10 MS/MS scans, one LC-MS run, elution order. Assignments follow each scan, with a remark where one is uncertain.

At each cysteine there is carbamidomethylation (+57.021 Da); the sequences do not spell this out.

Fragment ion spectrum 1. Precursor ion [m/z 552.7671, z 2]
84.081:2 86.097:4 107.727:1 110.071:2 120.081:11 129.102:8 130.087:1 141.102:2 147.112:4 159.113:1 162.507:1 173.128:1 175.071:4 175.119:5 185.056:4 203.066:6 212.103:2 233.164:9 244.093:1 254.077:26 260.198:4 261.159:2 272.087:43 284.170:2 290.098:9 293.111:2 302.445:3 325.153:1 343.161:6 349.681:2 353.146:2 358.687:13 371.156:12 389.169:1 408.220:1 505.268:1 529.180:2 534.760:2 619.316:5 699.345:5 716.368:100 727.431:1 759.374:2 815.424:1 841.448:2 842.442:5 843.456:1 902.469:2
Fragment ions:
175.071 a2
175.119 y1
185.056 b2-H2O
203.066 b2
212.103 internal PN
272.087 b3-H2O
290.098 b3
349.681 y7-H2O(2+)
358.687 y7(2+)
371.156 b4-H2O
389.169 b4
408.220 y8(2+)
505.268 y5
619.316 y6
699.345 y7-NH3
716.368 y7
902.469 y9
Proposed peptide: DSSVPNTGTAR (prob. 99%)
Modified residues: none; Formula: C43H73N15O19; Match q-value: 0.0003; Source protein: Complement C5 (C5, P01031)

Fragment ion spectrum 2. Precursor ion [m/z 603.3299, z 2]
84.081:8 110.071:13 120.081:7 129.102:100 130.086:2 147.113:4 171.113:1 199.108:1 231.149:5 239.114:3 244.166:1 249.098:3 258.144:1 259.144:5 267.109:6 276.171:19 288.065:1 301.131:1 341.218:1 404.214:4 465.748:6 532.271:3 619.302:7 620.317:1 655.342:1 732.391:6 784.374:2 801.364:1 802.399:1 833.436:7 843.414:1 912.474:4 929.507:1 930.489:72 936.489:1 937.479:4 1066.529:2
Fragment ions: none made
Proposed peptide: no peptide assigned

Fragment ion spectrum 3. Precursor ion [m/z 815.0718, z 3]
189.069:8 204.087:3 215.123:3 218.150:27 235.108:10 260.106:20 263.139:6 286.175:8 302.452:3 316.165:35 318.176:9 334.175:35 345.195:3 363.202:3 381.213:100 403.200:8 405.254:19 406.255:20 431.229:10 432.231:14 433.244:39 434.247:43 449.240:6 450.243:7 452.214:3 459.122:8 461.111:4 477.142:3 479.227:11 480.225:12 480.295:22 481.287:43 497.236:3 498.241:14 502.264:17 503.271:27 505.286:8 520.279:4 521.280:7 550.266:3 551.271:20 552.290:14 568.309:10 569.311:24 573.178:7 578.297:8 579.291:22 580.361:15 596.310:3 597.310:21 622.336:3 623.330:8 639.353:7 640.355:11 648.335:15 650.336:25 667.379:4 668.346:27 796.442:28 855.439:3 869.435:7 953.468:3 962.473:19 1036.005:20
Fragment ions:
189.069 b2
260.106 b3
318.176 y3
622.336 y6-NH3
639.353 y6
869.435 y16(2+)
953.468 y18-H2O(2+)
962.473 b10
1036.005 y19(2+)
Proposed peptide: GMALFGEGKAEFTGRHDAHLNGK (prob. 90%)
Modified residues: none; Formula: C106H163N33O32S; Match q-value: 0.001; Source protein: Apolipoprotein B-100 (APOB, P04114)

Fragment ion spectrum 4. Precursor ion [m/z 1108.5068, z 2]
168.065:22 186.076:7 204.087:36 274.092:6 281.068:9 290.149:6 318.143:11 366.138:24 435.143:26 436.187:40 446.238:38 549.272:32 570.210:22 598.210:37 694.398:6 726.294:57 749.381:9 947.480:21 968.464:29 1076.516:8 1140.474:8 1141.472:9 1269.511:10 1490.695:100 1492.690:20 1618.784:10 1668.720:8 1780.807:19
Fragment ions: none made
Proposed peptide: unknown

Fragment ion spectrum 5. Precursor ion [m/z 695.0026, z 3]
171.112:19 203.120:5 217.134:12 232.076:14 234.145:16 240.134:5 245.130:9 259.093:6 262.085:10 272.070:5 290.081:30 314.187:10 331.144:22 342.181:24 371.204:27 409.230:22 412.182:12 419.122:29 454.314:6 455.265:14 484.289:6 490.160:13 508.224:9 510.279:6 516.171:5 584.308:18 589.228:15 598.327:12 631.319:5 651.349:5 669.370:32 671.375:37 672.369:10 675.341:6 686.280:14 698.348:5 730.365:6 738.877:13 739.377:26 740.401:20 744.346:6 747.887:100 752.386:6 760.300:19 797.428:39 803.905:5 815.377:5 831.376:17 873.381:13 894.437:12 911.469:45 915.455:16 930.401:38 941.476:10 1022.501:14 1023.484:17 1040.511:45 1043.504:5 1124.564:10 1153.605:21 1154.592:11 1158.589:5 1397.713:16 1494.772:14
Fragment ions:
171.112 b2
217.134 internal PF-CO
232.076 internal AC
234.145 y2
245.130 internal PF
259.093 internal EE
262.085 internal CE-CO
272.070 internal CE-H2O
290.081 internal CE
331.144 b3
342.181 internal PPF
371.204 y3
419.122 internal CEE
455.265 internal PPFI
484.289 y4
490.160 internal ACEE
584.308 internal PPFIE
589.228 b5
598.327 y5
651.349 y6-H2O
669.370 y6
686.280 b6
698.348 internal PPFIEN
738.877 y14-H2O(2+)
739.377 y14-NH3(2+)
740.401 y7
747.887 y14(2+)
797.428 y8
803.905 y15-NH3(2+)
894.437 y9-NH3
911.469 y9
930.401 b8
1022.501 y10-H2O
1023.484 y10-NH3
1040.511 y10
1153.605 y11
1397.713 y13
1494.772 y14
Proposed peptide: VACEEPPFIENGAANLHSK (prob. 99%)
Modified residues: only the fixed ones; Formula: C90H139N25O30S; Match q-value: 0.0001; Source protein: Coagulation factor XIII B chain (F13B, P05160)

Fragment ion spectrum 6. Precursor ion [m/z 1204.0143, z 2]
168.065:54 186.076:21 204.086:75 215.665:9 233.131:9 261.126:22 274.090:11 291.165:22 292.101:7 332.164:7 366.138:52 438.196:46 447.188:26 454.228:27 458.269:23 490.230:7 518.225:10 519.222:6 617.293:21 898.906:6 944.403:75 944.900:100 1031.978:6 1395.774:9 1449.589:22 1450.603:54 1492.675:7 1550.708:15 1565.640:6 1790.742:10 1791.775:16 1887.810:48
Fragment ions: none made
Proposed peptide: unknown

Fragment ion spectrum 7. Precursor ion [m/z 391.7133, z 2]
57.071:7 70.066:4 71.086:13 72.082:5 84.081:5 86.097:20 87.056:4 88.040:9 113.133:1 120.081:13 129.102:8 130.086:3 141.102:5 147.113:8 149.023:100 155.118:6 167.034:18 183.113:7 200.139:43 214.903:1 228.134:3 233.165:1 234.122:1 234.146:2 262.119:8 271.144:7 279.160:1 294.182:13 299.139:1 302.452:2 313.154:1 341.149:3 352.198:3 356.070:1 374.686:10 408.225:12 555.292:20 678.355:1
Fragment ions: none made
Proposed peptide: no confident match

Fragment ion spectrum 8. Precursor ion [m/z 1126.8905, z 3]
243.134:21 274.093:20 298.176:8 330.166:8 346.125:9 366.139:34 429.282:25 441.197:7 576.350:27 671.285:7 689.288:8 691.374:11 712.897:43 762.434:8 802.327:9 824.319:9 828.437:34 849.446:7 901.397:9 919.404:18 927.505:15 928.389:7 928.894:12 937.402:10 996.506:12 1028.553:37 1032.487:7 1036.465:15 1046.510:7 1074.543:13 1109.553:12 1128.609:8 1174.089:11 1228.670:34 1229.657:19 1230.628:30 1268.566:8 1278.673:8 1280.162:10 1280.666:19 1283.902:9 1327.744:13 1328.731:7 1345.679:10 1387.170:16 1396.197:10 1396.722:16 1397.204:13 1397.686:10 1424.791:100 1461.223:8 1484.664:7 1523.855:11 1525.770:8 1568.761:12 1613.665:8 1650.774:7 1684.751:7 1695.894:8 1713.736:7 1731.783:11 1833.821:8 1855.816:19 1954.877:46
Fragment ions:
243.134 b2
298.176 internal PVT
330.166 b3
346.125 internal ESE
429.282 y4
441.197 b4-H2O
576.350 y5
671.285 b6-H2O
689.288 b6
691.374 y6
712.897 y13(2+)
762.434 y14(2+)
802.327 b7-H2O
828.437 y7
901.397 b8-H2O
919.404 b8
927.505 y8
928.389 b17(2+)
928.894 b17(2+)+i
996.506 y19-H2O(2+)
1028.553 y9
1032.487 b9
1109.553 y21(2+)
1174.089 y22(2+)
1228.670 y11
1230.628 y23(2+)
1280.162 y24(2+)
1280.666 y24(2+)+i
1327.744 y12
1345.679 y25(2+)
1396.197 y26(2+)
1424.791 y13
1484.664 b13
1523.855 y14
1568.761 y29(2+)
1695.894 y16
1855.816 b17
1954.877 b18
Proposed peptide: LESEETMVLEAHDAQGDVPVTVTVHDFPGKK (prob. 99%)
Modified residues: none; Formula: C147H232N38O51S; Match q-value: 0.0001; Source protein: Complement C3 (C3, P01024)

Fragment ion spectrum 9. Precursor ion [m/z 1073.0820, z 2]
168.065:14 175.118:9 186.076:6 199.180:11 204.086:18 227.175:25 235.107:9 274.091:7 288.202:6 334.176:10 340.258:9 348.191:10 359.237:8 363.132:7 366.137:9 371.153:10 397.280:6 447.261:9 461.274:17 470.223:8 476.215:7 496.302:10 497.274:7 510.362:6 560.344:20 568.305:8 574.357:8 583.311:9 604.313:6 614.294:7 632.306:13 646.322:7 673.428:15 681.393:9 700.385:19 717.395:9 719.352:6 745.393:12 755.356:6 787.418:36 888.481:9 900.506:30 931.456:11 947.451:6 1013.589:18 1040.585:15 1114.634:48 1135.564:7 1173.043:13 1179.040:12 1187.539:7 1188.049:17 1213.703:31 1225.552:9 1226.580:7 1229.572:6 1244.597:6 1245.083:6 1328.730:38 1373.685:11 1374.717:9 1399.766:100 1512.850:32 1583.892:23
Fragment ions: none made
Proposed peptide: unassigned

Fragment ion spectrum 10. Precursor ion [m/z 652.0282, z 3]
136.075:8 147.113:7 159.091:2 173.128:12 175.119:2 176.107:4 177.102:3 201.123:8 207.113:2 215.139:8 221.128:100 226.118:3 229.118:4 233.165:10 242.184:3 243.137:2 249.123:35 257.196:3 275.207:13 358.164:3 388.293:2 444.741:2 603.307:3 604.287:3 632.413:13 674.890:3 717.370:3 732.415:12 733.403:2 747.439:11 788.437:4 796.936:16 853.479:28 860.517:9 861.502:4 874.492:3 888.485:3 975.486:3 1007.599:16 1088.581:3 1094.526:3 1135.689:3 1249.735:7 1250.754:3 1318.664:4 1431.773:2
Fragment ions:
147.113 y1
201.123 internal LD-CO
221.128 a2
229.118 internal LD
242.184 internal IK
249.123 b2
257.196 y2-H2O
275.207 y2
388.293 y3
632.413 y5
732.415 y12(2+)
747.439 y6
796.936 y13(2+)
853.479 y14(2+)
860.517 y7
1007.599 y8
1135.689 y9
1249.735 y10
Proposed peptide: TFIEDVNKFLDMLIKK (prob. 99%)
Modified residues: none; Formula: C91H148N20O25S; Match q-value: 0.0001; Source protein: Apolipoprotein B-100 (APOB, P04114)

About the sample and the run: Sampled organism(s): Homo sapiens. Plasma proteomics of biologic-naive axial spondyloarthritis patients before and during treatment with the TNF inhibitor adalimumab, sampled at baseline, day 3-5, week 2 and week 14. Patients were classified as responders or non-responders by ASAS20 at week 14 to find markers of treatment effect and response. Sample details: material: depleted plasma; time: baseline; treatment: none (pre-treatment); clinical group: axial spondyloarthritis, responder. Protease: trypsin. The spectra were recorded on Q Exactive HF.